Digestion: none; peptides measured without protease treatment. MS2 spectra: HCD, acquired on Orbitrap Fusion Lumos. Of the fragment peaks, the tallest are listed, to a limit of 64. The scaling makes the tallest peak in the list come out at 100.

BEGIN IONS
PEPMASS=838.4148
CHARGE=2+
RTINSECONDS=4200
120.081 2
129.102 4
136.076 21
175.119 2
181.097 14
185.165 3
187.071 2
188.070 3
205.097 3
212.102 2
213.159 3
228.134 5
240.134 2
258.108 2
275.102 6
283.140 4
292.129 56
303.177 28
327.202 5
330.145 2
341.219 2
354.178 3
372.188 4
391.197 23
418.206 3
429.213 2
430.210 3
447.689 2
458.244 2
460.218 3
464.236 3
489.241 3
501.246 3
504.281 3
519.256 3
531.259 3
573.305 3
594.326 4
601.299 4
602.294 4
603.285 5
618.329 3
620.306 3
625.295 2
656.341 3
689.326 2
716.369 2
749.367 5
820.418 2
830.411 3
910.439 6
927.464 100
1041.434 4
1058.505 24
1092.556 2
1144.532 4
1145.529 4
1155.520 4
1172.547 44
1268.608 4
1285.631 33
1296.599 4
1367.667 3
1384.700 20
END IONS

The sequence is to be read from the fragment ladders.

From precursor m/z 838.4148 and charge 2+, the neutral mass comes to 1674.815 Da.

y-ion ladder, read starting at the C-terminus, from H2O plus a proton (19.018):
y1 175.119: +156.101 = R
y2 303.177: +128.058 = Q
y3 418.206: +115.029 = D
y4 489.241: +71.035 = A
y5 603.285: +114.044 = N
y6 716.369: +113.084 = L/I
y7 830.411: +114.042 = N
y8 927.464: +97.053 = P
y9 1058.505: +131.041 = M
y10 1172.547: +114.042 = N
y11 1285.631: +113.084 = L/I
y12 1384.700: +99.069 = V
Step from the final y ion to the whole peptide (MH+): 291.12 = a gap consistent with Q + Y

b ions read from the N-terminal end; the starting point is a proton (1.007):
b2 292.129: +291.122 = a gap consistent with Q + Y
b3 391.197: +99.068 = V
b4 504.281: +113.084 = L/I
b5 618.329: +114.048 = N
b6 749.367: +131.038 = M

Sequence with mass gaps: <gap 291.122>VLNMPNLNADQR. I and L are not distinguished.

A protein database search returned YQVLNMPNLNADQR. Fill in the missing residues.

291.122: YQ, 291.122 by calculation
Calculated mass 1674.815 Da; observed 1674.815 Da.

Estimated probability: 0.99
Fragment matches: 136.076 is Imm-Y; 175.119 is y1; 185.165 is internal VL-CO; 187.071 is internal AD; 212.102 is internal PN; 213.159 is internal VL; 228.134 is internal QV; 275.102 is b2-NH3; 292.129 is b2; 303.177 is y2; 327.202 is internal VLN; 341.219 is internal QVL; 391.197 is b3; 418.206 is y3; 458.244 is internal VLNM; 464.236 is y8^2; 489.241 is y4; 504.281 is b4; 601.299 is b5-NH3; 603.285 is y5; 618.329 is b5; 625.295 is internal PNLNAD; 716.369 is y6; 749.367 is b6; 830.411 is y7; 910.439 is y8-NH3; 927.464 is y8; 1058.505 is y9; 1155.520 is y10-NH3; 1172.547 is y10; 1268.608 is y11-NH3; 1285.631 is y11; 1367.667 is y12-NH3; 1384.700 is y12